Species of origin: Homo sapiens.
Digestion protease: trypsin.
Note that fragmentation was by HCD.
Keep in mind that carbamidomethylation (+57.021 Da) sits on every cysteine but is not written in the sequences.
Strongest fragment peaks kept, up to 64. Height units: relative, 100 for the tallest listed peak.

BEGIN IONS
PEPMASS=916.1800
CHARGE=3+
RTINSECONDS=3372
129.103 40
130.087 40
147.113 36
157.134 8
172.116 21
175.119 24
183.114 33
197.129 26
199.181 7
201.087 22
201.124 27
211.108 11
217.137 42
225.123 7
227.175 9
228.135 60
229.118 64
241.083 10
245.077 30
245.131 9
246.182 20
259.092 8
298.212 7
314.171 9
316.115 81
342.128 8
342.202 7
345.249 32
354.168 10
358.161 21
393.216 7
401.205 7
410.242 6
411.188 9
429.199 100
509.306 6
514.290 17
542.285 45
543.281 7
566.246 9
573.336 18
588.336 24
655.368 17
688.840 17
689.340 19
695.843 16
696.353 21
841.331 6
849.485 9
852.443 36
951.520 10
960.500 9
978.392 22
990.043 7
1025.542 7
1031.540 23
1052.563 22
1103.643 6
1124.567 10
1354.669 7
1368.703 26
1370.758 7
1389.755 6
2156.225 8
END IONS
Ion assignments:
m/z 147.113: y1
m/z 246.182: y2
m/z 345.249: y3
m/z 588.336: y6
m/z 960.500: y10
m/z 1031.540: y11
m/z 990.043: y18++
m/z 229.118: b2
m/z 358.161: b3
m/z 429.199: b4
m/z 542.285: b5
m/z 655.368: b6
m/z 129.103: y1-H2O
m/z 130.087: y1-NH3
m/z 514.290: y5-NH3
m/z 211.108: b2-H2O
m/z 411.188: b4-H2O
m/z 849.485: b14-H2O++
m/z 201.124: a2
m/z 401.205: a4
m/z 298.212: int(AIL)
m/z 314.171: int(EAI)
m/z 316.115: int(DEA)
Call: IDEAILITWTKRFKASGVEGADVVK
Reliability: firm
Could also be: n/a
Molecular formula: C125H204N32O37
Matched intensity: 51%
Backbone bonds with an ion: 12 of 24
Species: Homo sapiens
Precursor neutral mass: 2745.518 Da
Order not shown by the fragments: I1-D2, T8-K14, S16-E19, G20-D22